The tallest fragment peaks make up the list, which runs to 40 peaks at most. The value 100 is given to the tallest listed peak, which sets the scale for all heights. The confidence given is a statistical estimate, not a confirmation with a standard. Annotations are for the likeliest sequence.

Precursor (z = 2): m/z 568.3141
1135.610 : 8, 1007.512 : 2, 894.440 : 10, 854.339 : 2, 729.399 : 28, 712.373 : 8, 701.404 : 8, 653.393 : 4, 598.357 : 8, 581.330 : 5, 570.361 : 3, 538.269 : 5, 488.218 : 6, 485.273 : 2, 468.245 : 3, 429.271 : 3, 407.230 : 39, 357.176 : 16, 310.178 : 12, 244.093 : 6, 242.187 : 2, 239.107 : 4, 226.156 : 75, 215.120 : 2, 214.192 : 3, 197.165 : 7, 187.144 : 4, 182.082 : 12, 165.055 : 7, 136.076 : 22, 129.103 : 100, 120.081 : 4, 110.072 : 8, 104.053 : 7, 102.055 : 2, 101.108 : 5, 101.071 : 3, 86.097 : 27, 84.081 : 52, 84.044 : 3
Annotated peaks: 84.08 is immonium K-NH3, 407.23 is y3, 729.40 is b6, 86.10 is immonium L/I, 136.08 is immonium Y, 357.18 is int(INE), 182.08 is y1, 310.18 is y2, 894.44 is y7, 598.36 is b5, 701.40 is a6, 712.37 is b6-NH3, 104.05 is immonium M, 488.22 is int(NELM), 101.11 is a1, 538.27 is y4, 581.33 is b5-NH3, 84.04 is immonium E-H2O, 570.36 is a5, 468.25 is b4-NH3, 214.19 is a2, 485.27 is b4, 102.06 is immonium E, 242.19 is b2
Candidate sequences:
1) KINELMPKY (confidence 0.99)
Modifications: none; Chemical formula: C52H86N12O14S; Bond coverage: 6 of 8; Stretches of unproven order: K1-I2, N3-E4

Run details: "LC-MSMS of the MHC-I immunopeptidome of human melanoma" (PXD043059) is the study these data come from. Material from Homo sapiens was analysed. Conditions of this sample: extract: MHC class I immunoprecipitated peptides. Note that the peptides were measured with no protease digestion. Mass spectrometer: orbitrap.